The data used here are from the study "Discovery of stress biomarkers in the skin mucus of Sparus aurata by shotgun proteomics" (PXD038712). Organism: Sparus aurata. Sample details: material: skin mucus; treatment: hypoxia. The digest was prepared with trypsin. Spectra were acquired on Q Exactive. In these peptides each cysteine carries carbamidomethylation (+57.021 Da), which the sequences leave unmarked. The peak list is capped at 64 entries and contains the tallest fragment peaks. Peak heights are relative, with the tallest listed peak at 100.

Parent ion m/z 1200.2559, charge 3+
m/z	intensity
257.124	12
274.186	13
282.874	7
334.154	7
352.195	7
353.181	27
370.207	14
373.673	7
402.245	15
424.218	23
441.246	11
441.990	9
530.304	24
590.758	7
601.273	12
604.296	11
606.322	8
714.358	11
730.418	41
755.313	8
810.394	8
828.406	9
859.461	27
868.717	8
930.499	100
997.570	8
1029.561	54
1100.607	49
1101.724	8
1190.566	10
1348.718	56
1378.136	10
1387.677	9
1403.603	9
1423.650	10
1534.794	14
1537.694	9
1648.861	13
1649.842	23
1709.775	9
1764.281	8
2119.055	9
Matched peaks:
b2+	257.12
y2+	274.19
int WF	334.15
b3-H2O+	352.20
b3-NH3+	353.18
b3+	370.21
y3+	402.25
b4-NH3+	424.22
b4+	441.25
y4+	530.30
b5+	601.27
b6+	714.36
y6+	730.42
b8-H2O+	810.39
b8+	828.41
y7+	859.46
y8+	930.50
y9+	1029.56
y10+	1100.61
b12-NH3+	1190.57
y12+	1348.72
y13+	1534.79
y14+	1648.86
b16+	1709.78
Call: QQIACIGGPPNACVDQLQNWFTAVAESLQQVR
Reliability: 99%
Formula: C155H244N46O49S2
Theoretical neutral mass: 3597.7457 Da
Precursor mass error: +0.1 ppm
Bonds covered: 18 of 31
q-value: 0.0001
Protein match: Signal transducer and activator of transcription (STAT1, A0A671XHP9)
Protein positions: 241-272
Species: Sparus aurata
Stretches of unproven order: P9-Q16, L17-Q18, F21-T22, S27-L28, V31-R32